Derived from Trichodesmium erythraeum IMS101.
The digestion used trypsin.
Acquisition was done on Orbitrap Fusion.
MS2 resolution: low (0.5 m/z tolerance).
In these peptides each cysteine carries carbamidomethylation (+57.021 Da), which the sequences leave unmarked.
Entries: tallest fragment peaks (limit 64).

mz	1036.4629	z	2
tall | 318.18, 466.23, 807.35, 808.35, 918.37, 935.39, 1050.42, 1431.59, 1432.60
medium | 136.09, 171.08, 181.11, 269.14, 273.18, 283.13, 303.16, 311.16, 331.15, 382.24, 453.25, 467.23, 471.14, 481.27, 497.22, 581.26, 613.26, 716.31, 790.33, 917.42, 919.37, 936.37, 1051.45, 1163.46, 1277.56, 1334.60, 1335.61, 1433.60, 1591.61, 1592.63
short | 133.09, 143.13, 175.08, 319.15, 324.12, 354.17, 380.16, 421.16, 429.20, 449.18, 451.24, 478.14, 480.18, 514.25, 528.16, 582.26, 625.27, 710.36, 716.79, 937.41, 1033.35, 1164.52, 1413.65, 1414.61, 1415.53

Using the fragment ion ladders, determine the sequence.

Precursor: m/z 1036.4629; charge: 2+; neutral mass: 2070.911 Da.

y series (read from the C-terminus; start 19.018, water plus a proton):
y1 175.08: +156.06 = R
y2 303.16: +128.08 = K/Q
y3 466.23: +163.07 = Y
y4 581.26: +115.03 = D
y6 807.35: +226.09 = maybe E + P, or L/I + L/I; order not shown
y7 935.39: +128.04 = K/Q
y8 1050.42: +115.03 = D
y9 1163.46: +113.04 = L/I
y10 1277.56: +114.10 = N
y11 1334.60: +57.04 = G
y12 1431.59: +96.99 = P
y13 1591.61: +160.02 = C(+57.02)
Last y ion to whole peptide (MH+): 480.31 = unidentified residues

b ladder from the N-terminus, baseline proton = 1.007:
b2 171.08: +170.07 = maybe A + V, or G + L/I; order not shown
b3 318.18: +147.10 = F
b4 481.27: +163.09 = Y

Reading, N- to C-terminus: {170.07}FYCPGNLD(K/Q){226.09}DY(K/Q)R (unresolved stretches are given as masses). Mass does not tell L from I, so L stands for either.

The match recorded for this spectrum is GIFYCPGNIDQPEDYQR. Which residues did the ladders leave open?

GI accounts for the 170.07 gap (calc. 170.106).
PE accounts for the 226.09 gap (calc. 226.095).
The peptide's calculated mass is 2070.911 Da.

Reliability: 99%
Peak labels: 1431.59 y12 | 807.35 y6 | 1432.60 y12 iso1 | 935.39 y7 | 466.23 y3 | 1050.42 y8 | 318.18 b3 | 918.37 y7-NH3 | 808.35 y6 iso1 | 1051.45 y8 iso1 | 936.37 y7 iso1 | 581.26 y4 | 917.42 y7-H2O | 1334.60 y11 | 1163.46 y9 | 919.37 y7-NH3 iso1 | 467.23 y3 iso1 | 136.09 imm Y | 790.33 y6-NH3 | 1592.63 y13 iso1 | 453.25 a4 | 1591.61 y13 | 613.26 a5 | 716.31 y12²⁺ | 303.16 y2 | 171.08 b2 | 1277.56 y10 | 1335.61 y11 iso1 | 481.27 b4 | 175.08 y1 | 449.18 y3-NH3 | 1164.52 y9 iso1 | 143.13 a2 | 1414.61 y12-NH3 | 1415.53 y12-NH3 iso1 | 1413.65 y12-H2O | 1033.35 y8-NH3